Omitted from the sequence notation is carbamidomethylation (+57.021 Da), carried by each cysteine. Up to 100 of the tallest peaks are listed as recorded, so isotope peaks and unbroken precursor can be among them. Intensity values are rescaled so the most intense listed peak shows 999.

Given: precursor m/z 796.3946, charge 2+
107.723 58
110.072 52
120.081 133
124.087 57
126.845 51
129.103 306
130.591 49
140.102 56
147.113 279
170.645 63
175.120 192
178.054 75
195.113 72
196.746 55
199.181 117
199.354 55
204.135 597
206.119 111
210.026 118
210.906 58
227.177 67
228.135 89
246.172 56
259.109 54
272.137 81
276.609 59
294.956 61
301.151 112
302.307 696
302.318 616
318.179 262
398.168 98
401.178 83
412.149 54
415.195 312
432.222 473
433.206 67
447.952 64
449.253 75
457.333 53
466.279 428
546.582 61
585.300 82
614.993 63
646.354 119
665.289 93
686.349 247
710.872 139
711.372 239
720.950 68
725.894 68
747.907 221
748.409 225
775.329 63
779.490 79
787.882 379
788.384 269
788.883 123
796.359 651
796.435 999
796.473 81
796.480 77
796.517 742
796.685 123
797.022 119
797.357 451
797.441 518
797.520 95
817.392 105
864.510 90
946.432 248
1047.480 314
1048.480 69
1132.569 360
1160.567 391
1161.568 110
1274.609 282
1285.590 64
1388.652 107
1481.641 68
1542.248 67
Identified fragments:
| m/z | ion |
|---|---|
| 147.113 | y1 +K |
| 204.135 | y2 +G |
| 318.179 | y3 +N |
| 432.222 | y4 +N |
| 646.354 | y6 +TI |
| 272.137 | b2 +RD |
| 401.178 | b3 +E |
| 585.300 | b5 +IA |
| 686.349 | b6 +T |
| 817.392 | b7 +M |
| 946.432 | b8 +E |
| 1047.480 | b9 +T |
| 1160.567 | b10 +I |
| 1274.609 | b11 +N |
| 1388.652 | b12 +N |
| 129.103 | y1-H2O |
| 301.151 | y3-NH3 |
| 415.195 | y4-NH3 |
| 1132.569 | a10 |
| 787.882 | precursor-NH3^2 |
| 228.135 | internal-IN |
| 788.384 | precursor-NH3^2 isotope |
| 788.883 | precursor-NH3^2 2nd isotope |
| 1048.480 | b9 isotope |
| 1161.568 | b10 isotope |
Best candidate: RDEIATMETINNGK [0.99]
Modifications: none
Precursor mass error: +4.7 ppm
Intensity explained: 38%
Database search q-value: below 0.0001
Order not fixed by the main ion series: R1-D2, I4-A5

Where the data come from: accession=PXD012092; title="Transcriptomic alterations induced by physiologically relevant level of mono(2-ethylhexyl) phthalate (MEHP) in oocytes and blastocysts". Sample origin: Bos taurus. The sample: material: in vitro matured oocytes (pool of 200). The proteins underwent trypsin digestion. Spectra from Q Exactive.